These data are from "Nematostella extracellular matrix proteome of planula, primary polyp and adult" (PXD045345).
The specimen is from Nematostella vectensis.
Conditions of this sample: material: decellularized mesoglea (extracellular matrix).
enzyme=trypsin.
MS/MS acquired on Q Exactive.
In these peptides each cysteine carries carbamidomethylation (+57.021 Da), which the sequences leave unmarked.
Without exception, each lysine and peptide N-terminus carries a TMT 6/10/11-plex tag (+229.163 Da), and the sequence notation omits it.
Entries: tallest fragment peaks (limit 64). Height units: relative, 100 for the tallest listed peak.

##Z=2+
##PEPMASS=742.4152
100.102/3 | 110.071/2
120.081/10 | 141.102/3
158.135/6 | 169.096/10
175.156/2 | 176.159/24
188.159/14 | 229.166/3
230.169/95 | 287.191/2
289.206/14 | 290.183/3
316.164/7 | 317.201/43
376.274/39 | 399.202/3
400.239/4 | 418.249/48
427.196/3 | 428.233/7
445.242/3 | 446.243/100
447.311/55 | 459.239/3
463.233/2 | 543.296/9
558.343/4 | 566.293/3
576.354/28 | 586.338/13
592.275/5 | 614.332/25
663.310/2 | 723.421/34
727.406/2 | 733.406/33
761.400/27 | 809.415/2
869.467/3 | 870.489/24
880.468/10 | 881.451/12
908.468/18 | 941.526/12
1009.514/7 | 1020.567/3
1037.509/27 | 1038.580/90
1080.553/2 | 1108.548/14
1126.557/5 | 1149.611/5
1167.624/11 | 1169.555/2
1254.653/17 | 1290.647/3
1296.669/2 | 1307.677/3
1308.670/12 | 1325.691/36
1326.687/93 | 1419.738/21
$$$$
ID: SEPAFFEAK
Est. probability: 99%
Modifications: only the fixed ones; Molecular formula: C64[13C]8H108N12[15N]2O19; Theoretical neutral mass: 1482.8124 Da; Intensity explained: 74%; Bond coverage: 8 of 8; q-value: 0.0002; Protein match: Tudor domain-containing protein (NEMVEDRAFT_v1g248415, A7T0X8); Position in protein: 612-620; Organism: Nematostella vectensis; Neutral mass: 1482.816 Da
Peak annotations:
mz,ion
120.081,imm(F)
141.102,int. PA-CO
169.096,int. PA
230.169,cleaved tag
289.206,a1+
316.164,int. PAF
317.201,b1+
376.274,y1+
418.249,a2+
428.233,b2-H2O+
446.243,b2+
447.311,y2+
463.233,int. PAFF
543.296,b3+
558.343,y3-H2O+
576.354,y3+
586.338,a4+
592.275,int. PAFFE
614.332,b4+
663.310,int. PAFFEA
723.421,y4+
733.406,parent-H2O++
761.400,b5+
870.489,y5+
880.468,a6+
908.468,b6+
941.526,y6+
1009.514,a7+
1020.567,y7-H2O+
1037.509,b7+
1038.580,y7+
1080.553,a8+
1108.548,b8+
1149.611,y8-H2O+
1167.624,y8+